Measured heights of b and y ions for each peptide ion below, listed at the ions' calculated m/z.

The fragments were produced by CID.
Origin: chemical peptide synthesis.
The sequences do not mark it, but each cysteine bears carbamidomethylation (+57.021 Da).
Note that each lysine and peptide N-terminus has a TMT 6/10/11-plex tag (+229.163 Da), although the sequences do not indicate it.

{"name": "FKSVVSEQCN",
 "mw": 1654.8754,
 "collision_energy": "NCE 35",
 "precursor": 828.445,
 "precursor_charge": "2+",
 "masses": [293.091, 377.239, 421.150, 510.336, 550.193, 553.852, 618.374, 637.225, 640.329, 682.403, 734.497, 736.293, 762.418, 821.529, 920.597, 922.393, 1019.665, 1106.697, 1235.740, 1279.651, 1363.799],
 "heights": [60, 40, 60, 410, 20, 210, 599, 70, 10, 999, 130, 70, 959, 140, 290, 30, 569, 160, 200, 60, 140],
 "label": ["y2", "b1", "y3", "b5++", "y4", "b6++", "b7++", "y5", "y9++", "b8++", "b2", "y6", "b9++", "b3", "b4", "y8", "b5", "b6", "b7", "y9", "b8"]}

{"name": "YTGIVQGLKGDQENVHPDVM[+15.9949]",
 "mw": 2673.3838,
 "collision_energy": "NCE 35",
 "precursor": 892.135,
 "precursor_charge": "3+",
 "masses": [393.234, 477.201, 478.711, 494.281, 551.303, 614.260, 664.387, 709.942, 738.453, 763.455, 795.966, 807.393, 827.372, 859.996, 863.935, 924.517, 948.535, 956.414, 981.538, 1006.009, 1031.073, 1061.619, 1062.552, 1084.473, 1091.062, 1099.602, 1141.586, 1148.129, 1199.500, 1205.642, 1256.521, 1418.877, 1590.926],
 "heights": [20, 210, 40, 10, 20, 30, 50, 90, 60, 60, 440, 30, 310, 390, 20, 110, 20, 10, 320, 10, 649, 30, 20, 50, 60, 999, 50, 10, 20, 190, 20, 10, 20],
 "label": ["b1", "y4", "y8++", "b2", "b3", "y5", "b4", "b9++", "b10++", "b5", "b11++", "y12++", "y7", "b12++", "y13++", "b13++", "b7", "y8", "b14++", "y16++", "b15++", "b8", "y17++", "y9", "y18++", "b16++", "y19++", "b17++", "y10", "b18++", "y11", "b9", "b11"]}

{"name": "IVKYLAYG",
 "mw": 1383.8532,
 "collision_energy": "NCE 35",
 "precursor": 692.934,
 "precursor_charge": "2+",
 "masses": [343.254, 442.323, 481.826, 538.368, 573.886, 655.418, 799.581, 943.545, 962.644, 1042.613, 1075.728, 1146.765],
 "heights": [70, 40, 290, 669, 999, 470, 20, 70, 20, 120, 20, 30],
 "label": ["b1", "b2", "b4++", "b5++", "b6++", "b7++", "b3", "y6", "b4", "y7", "b5", "b6"]}

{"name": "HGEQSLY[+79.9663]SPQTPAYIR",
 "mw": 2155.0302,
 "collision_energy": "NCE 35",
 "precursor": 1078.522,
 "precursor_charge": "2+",
 "masses": [367.229, 424.251, 451.266, 473.261, 516.777, 522.303, 553.293, 606.268, 619.356, 638.292, 654.795, 681.352, 694.834, 718.824, 720.404, 738.350, 768.384, 769.348, 802.379, 817.874, 848.462, 853.393, 881.468, 895.411, 934.924, 945.515, 991.467, 1032.547, 1124.498, 1211.530, 1275.577, 1308.582, 1388.661, 1436.641, 1475.693, 1537.689, 1603.752, 1634.741, 1705.778, 1789.816, 1868.842, 1981.926],
 "heights": [200, 70, 130, 40, 20, 20, 410, 10, 899, 10, 10, 440, 10, 10, 559, 20, 200, 30, 40, 30, 50, 150, 320, 30, 50, 999, 110, 689, 370, 250, 330, 70, 220, 519, 360, 70, 20, 40, 80, 300, 60, 160],
 "label": ["b1", "b2", "y3", "y8++", "y9++", "y4", "b3", "b8++", "y5", "y10++", "b9++", "b4", "y11++", "b10++", "y6", "y12++", "b5", "b11++", "y13++", "b12++", "y7", "b13++", "b6", "y15++", "b14++", "y8", "b15++", "y9", "b7", "b8", "y10", "b9", "y11", "b10", "y12", "b11", "y13", "b12", "b13", "y15", "b14", "b15"]}

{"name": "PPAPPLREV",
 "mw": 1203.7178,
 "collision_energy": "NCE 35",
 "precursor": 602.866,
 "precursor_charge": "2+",
 "masses": [327.223, 403.230, 479.805, 495.313, 544.327, 592.366, 613.367, 710.420, 781.457, 802.502, 878.509],
 "heights": [29, 29, 999, 999, 571, 57, 57, 514, 57, 257, 885],
 "label": ["b1", "y3", "b7++", "b3", "b8++", "b4", "y5", "y6", "y7", "b6", "y8"]}

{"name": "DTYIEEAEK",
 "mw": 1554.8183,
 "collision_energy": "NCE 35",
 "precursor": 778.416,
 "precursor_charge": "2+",
 "masses": [345.197, 376.276, 446.245, 474.266, 505.318, 576.355, 609.308, 705.398, 722.392, 834.441, 851.435, 947.525, 980.477, 1051.515, 1110.588, 1180.557, 1211.636],
 "heights": [434, 869, 261, 87, 434, 999, 608, 825, 782, 739, 739, 521, 739, 391, 304, 565, 521],
 "label": ["b1", "y1", "b2", "y6++", "y2", "y3", "b3", "y4", "b4", "y5", "b5", "y6", "b6", "b7", "y7", "b8", "y8"]}